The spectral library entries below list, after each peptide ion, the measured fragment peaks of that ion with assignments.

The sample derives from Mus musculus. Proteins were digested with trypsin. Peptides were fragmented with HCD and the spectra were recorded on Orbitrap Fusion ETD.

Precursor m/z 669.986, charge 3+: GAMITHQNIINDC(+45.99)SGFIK
120.080:311 Imm-F
129.102:370 y1-H2O
136.075:598
147.112:239 y1
173.578:823
175.118:116
183.149:119
187.108:219
215.139:116 int. IT
243.135:114
249.160:300
260.107:136 b3
260.198:110 y2
343.162:108 int. IND
460.252:342
461.245:150
469.749:185
551.320:125 y5
594.299:197
611.295:154 b6
640.333:172
642.337:160
652.324:189
686.397:145
700.317:247 y6
725.341:156
739.359:221 b7
753.415:151
815.347:247 y7
818.401:122
838.422:134
853.401:723 b8
866.482:134
929.389:999 y8
933.496:119
966.486:506 b9
995.536:128
1042.474:331 y9
1242.656:350
1243.664:377
Conf.: 99%